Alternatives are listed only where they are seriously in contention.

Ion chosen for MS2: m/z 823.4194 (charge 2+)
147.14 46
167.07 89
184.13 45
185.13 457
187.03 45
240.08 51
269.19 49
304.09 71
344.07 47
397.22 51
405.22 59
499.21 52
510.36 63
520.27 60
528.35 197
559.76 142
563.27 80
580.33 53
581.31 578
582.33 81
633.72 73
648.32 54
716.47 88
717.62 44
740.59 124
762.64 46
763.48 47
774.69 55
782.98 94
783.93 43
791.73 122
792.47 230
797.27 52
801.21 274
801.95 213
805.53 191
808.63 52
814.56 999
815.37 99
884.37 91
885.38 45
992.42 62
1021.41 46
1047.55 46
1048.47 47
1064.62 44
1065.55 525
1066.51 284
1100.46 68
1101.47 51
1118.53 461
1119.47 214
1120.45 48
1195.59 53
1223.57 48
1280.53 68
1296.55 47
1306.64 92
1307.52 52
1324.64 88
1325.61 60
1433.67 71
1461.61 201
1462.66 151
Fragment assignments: {"185.13": "y(1) +R[+10.0083]", "581.31": "y(5)", "797.27": "y(7) +TD", "884.37": "y(8) +S", "1021.41": "y(9) +H", "1118.53": "y(10) +P", "559.76": "y(10)++", "716.47": "y(12)++ +FR[+10.0083]", "528.35": "b(4)", "1065.55": "b(9)", "1223.57": "b(11) +SA", "1324.64": "b(12) +T", "1461.61": "b(13) +H", "167.07": "y(1)-H2O", "304.09": "y(2)-H2O", "405.22": "y(3)-H2O", "563.27": "y(5)-H2O", "1100.46": "y(10)-H2O", "344.07": "b(3)-H2O", "510.36": "b(4)-H2O", "1047.55": "b(9)-H2O", "1048.47": "b(9)-NH3", "1306.64": "b(12)-H2O", "187.03": "a(2)", "1195.59": "a(11)", "1433.67": "a(13)", "814.56": "p-H2O++", "582.33": "y(5) M+1", "885.38": "y(8) M+1", "1066.51": "b(9) M+1", "1119.47": "y(10) M+1", "1307.52": "b(12)-H2O M+1", "1325.61": "b(12) M+1", "1462.66": "b(13) M+1"}
Match: LTFR[+10.0083]PHSTDSATHR[+10.0083] (confidence 99%)
PTMs: a heavy SILAC label on R4 and a heavy SILAC label on R14
Chemical formula: C57[13C]12H108N16[15N]8O22
Calculated mass: 1644.8235 Da
Matched intensity: 70%
Cleavages seen: 9 of 13
Protein: RNA polymerase-associated protein LEO1 (LEO1, Q8WVC0)
Organism: Homo sapiens

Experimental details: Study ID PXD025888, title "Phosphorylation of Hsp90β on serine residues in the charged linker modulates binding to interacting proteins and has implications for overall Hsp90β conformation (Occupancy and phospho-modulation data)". The biological material was derived from Homo sapiens. Mass spectrometer: Orbitrap Fusion. Expect fragment mass errors of up to 0.5 m/z.